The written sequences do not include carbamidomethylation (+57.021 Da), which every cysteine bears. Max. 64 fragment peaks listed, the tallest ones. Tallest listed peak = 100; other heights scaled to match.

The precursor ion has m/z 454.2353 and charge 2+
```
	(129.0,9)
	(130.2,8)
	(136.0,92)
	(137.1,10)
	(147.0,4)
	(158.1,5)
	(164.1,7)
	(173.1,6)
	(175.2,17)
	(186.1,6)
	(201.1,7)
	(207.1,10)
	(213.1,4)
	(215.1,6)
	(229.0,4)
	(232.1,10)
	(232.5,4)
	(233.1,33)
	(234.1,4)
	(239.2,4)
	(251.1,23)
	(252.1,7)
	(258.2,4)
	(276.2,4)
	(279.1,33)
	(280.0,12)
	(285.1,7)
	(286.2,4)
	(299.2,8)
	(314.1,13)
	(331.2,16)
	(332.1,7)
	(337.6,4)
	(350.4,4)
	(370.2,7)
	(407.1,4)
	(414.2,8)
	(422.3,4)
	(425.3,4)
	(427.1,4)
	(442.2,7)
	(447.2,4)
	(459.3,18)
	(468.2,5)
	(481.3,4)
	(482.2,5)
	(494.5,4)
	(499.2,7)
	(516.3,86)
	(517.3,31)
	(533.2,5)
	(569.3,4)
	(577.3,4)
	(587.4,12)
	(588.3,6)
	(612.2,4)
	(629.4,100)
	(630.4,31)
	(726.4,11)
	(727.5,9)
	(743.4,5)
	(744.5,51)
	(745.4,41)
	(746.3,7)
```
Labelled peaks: [(158.1, "y1-17"), (175.2, "y1"), (215.1, "y2-17"), (232.1, "y2"), (251.1, "a2"), (279.1, "b2"), (314.1, "y3-17"), (331.2, "y3"), (442.2, "y4-17"), (459.3, "y4"), (499.2, "y5-17"), (516.3, "y5"), (517.3, "y5 M+1"), (577.3, "b5"), (629.4, "y6"), (630.4, "y6 M+1"), (726.4, "y7-18"), (744.5, "y7")]
Peptide call: YDLGQVGR
Estimated confidence: 99%
Modified residues: none | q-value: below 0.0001 | From protein: DNA-directed RNA polymerase subunit beta (rpoB, Q110H1) | Taxon: Trichodesmium erythraeum | Measured neutral mass: 906.456 Da | Residues whose order the peaks leave open: none

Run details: Source organism: Trichodesmium erythraeum IMS101. Sample conditions: strain: IMS101. The peptides come from proteins digested with trypsin. Mass spectrometer: Orbitrap Fusion. Low-resolution MS/MS; allow 0.5 m/z on fragment masses.